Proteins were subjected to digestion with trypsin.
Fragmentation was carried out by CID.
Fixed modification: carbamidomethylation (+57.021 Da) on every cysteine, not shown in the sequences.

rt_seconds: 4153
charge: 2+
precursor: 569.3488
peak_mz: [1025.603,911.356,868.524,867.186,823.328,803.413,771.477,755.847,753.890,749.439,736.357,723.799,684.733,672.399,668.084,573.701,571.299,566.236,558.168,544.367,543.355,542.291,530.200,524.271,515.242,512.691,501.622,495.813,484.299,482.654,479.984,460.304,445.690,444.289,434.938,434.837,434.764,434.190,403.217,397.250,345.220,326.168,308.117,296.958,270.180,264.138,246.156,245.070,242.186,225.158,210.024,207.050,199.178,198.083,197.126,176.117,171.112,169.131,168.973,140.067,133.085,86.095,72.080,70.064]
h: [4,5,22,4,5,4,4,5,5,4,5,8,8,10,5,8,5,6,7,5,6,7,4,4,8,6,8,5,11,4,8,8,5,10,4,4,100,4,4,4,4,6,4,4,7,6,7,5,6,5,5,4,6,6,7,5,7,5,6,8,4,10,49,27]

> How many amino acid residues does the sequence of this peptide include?
Length: 11 residues.

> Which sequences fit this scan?
  LGVPVEVVVAR - 0.90

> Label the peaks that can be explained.
70.064 Imm-P; 72.080 Imm-V; 86.095 Imm-L/I; 169.131 int VP-CO; 171.112 b2; 197.126 int VP; 242.186 a3; 246.156 y2; 270.180 b3; 326.168 int PVE; 345.220 y3; 434.764 y8(2+); 444.289 y4; 484.299 y9(2+); 543.355 y5; 672.399 y6; 771.477 y7; 868.524 y8

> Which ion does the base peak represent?
m/z 434.764 is identified as y8(2+), representing the last 8 residues (PVEVVVAR), charge 2+.

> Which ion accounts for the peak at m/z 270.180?
The ion at m/z 270.180 is b3, corresponding to the first 3 residues (LGV), charge 1+.